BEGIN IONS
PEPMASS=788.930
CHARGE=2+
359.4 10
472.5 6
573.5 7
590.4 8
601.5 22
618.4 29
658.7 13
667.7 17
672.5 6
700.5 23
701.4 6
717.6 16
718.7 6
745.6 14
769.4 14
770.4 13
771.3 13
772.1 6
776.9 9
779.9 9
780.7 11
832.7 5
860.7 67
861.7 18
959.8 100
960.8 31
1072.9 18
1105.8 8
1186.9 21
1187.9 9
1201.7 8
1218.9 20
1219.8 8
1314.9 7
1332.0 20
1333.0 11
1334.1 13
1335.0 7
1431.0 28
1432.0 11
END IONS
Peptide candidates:
- GWFNLVDSWIIVK (0.99)
Modified residues: none
Calculated mass: 1575.8449 Da
Explained intensity: 87%
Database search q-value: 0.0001
From protein: Phosphoribulokinase/uridine kinase domain-containing protein (SELMODRAFT_97903, D8RPL1)
Position in protein: 252-264
Organism: Selaginella moellendorffii
Residues the ladder does not order: G1-W2
Fragment matches: y3 (359.4), y4 (472.5), a5 (590.4), b5-NH3 (601.5), b5 (618.4), y5 (658.7), y11++ (667.7), b6-NH3 (700.5), b6-NH3 iso1 (701.4), b6 (717.6), b6 iso1 (718.7), y6 (745.6), b7 (832.7), y7 (860.7), y7 iso1 (861.7), y8 (959.8), y8 iso1 (960.8), y9 (1072.9), b9 (1105.8), y10 (1186.9), y10 iso1 (1187.9), b10-NH3 (1201.7), b10 (1218.9), b10 iso1 (1219.8), b11-NH3 (1314.9), b11 (1332.0), b11 iso1 (1333.0), y11 (1334.1), y11 iso1 (1335.0), b12 (1431.0), b12 iso1 (1432.0)

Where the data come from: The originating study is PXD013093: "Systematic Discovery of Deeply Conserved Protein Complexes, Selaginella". Sample origin: Selaginella moellendorffii. Conditions of this sample: run type: fraction series; material: green tissue; extract: native protein extract, size exclusion chromatography; fraction: SEC fraction 26. Protease: trypsin. Recorded on Orbitrap Fusion Lumos. Fragments were measured at unit resolution, so match them within 0.5 m/z.